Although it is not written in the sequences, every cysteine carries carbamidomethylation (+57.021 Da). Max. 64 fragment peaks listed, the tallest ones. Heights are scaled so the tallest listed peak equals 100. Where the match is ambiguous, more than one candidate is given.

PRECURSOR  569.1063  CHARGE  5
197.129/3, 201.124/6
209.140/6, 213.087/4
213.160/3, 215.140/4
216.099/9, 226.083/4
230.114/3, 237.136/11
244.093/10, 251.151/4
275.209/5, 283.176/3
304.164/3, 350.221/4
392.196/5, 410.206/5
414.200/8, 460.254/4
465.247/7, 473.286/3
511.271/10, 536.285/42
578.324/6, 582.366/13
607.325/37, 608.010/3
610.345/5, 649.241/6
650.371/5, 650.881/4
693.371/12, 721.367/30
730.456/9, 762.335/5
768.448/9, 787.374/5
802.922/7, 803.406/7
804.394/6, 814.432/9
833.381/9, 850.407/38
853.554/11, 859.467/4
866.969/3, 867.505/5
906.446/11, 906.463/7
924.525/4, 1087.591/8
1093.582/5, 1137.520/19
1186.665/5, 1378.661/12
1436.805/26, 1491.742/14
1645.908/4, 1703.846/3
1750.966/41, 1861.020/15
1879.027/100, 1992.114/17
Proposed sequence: HVIDAANELGASQVHLVYGHGGDLLKK, probability 0.99
Intensity explained: 70% | Bonds covered: 19 of 26 | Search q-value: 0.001 | Protein match: Bifunctional protein GlmU (glmU, A0ABD0BWM1) | Position in protein: 38-64 | Observed mass: 2840.495 Da
Assigned peaks: {"a2": 209.140, "int VI": 213.160, "int SQ": 216.099, "int NE-H2O": 226.083, "b2": 237.136, "int NE": 244.093, "int HL": 251.151, "y2": 275.209, "b6^2": 304.164, "b3": 350.221, "int NELG": 414.200, "b4": 465.247, "b5": 536.285, "b6": 607.325, "y17^3": 608.010, "y12^2": 650.371, "a7": 693.371, "b7": 721.367, "y7": 730.456, "y14^2": 768.448, "b8-NH3": 833.381, "b8": 850.407, "y8": 867.505, "y9": 924.525, "y10": 1087.591, "y11": 1186.665, "y13": 1436.805, "y15-H2O": 1645.908, "y16": 1750.966, "y18-H2O": 1861.020, "y18": 1879.027, "y19": 1992.114}

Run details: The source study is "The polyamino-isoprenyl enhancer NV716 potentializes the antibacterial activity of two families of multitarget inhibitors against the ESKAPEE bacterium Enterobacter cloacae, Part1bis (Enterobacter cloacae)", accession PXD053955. Sample: Enterobacter cloacae. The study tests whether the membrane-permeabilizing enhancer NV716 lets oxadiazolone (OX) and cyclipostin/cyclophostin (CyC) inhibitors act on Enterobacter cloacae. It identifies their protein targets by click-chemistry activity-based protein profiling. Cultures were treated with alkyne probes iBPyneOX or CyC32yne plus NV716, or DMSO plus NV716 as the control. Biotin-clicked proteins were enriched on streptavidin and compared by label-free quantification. Experimental condition: strain: ATCC 23355; material: cell lysate; extract: streptavidin enrichment of click-labelled proteins. The enzyme used for digestion was trypsin. MS used: Q Exactive Plus. Where isotope peaks gave a fragment's charge, it was converted to its singly charged m/z.